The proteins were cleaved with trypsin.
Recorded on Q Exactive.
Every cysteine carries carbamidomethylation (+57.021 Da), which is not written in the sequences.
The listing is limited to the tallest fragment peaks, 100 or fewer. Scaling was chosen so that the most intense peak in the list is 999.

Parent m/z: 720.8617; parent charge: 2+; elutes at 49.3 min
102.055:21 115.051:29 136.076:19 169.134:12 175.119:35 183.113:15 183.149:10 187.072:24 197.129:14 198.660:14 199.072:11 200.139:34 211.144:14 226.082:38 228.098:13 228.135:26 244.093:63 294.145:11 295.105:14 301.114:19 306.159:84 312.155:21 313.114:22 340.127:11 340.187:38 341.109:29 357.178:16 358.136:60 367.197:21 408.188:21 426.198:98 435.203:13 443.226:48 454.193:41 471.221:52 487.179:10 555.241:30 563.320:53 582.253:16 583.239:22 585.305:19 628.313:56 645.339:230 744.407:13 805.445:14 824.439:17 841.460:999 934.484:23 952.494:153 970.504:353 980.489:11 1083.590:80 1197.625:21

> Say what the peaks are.
| m/z | ion |
|---|---|
| 175.119 | y1 |
| 306.159 | y2 |
| 435.203 | y3 |
| 645.339 | y5 |
| 744.407 | y6 |
| 841.460 | y7 |
| 970.504 | y8 |
| 1083.590 | y9 |
| 1197.625 | y10 |
| 115.051 | b2 |
| 244.093 | b3 |
| 358.136 | b4 |
| 471.221 | b5 |
| 628.313 | y5-NH3 |
| 824.439 | y7-NH3 |
| 952.494 | y8-H2O |
| 226.082 | b3-H2O |
| 340.127 | b4-H2O |
| 341.109 | b4-NH3 |
| 454.193 | b5-NH3 |
| 582.253 | b6-H2O |
| 583.239 | b6-NH3 |
| 443.226 | a5 |
| 169.134 | internal-PV-CO |
| 183.149 | internal-PI-CO |
| 187.072 | internal-GE |
| 197.129 | internal-PV |
| 200.139 | internal-NI-CO |
| 211.144 | internal-PI |
| 228.135 | internal-NI |
| 301.114 | internal-GEN |
| 340.187 | internal-IEP |
| 357.178 | internal-ENI |
| 102.055 | imm(E) |

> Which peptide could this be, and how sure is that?
GGENIEPVPIEMR - 0.99

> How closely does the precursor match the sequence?
We calculate m/z 720.8612, so the error is +0.7 ppm.

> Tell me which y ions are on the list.
y1, y2, y3, y5, y6, y7, y8, y9 and y10.

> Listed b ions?
b2, b3, b4 and b5.